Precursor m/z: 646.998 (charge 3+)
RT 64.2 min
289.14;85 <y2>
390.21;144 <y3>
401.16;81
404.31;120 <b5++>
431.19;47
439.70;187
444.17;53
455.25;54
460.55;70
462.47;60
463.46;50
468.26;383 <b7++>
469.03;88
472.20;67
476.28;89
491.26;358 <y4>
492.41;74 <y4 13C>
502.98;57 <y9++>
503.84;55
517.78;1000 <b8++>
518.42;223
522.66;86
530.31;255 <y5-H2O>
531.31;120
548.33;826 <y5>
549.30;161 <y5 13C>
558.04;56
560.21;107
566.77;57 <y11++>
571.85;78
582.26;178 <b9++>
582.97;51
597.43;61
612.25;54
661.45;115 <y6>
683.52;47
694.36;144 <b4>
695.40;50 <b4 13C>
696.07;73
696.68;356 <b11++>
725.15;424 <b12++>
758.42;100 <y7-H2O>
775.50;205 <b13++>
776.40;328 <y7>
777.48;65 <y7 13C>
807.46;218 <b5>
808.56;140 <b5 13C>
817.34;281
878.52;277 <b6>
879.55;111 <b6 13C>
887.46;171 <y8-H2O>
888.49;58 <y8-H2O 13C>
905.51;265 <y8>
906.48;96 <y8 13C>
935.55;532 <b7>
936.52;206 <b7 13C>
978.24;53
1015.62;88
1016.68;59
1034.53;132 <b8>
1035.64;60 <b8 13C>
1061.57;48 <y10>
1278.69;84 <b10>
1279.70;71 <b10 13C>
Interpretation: (+229.16)-FAMDIAGVEDLGTTNR
Reliability: 99%
PTMs: a TMT 6/10/11-plex tag on the N-terminus
Protein match: NADH dehydrogenase subunit 11 (nad11, A0A7U0KSE5)
Protein positions: 155-170
Species: Pelagomonas calceolata
Neutral mass: 1937.972 Da

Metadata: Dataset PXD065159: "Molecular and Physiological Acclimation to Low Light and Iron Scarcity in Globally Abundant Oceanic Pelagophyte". Species sampled: Pelagomonas calceolata. Digested with trypsin. The mass spectrometer used was LTQ Orbitrap Velos, with CID as the fragmentation method. Fragment m/z values are accurate only to about 0.5.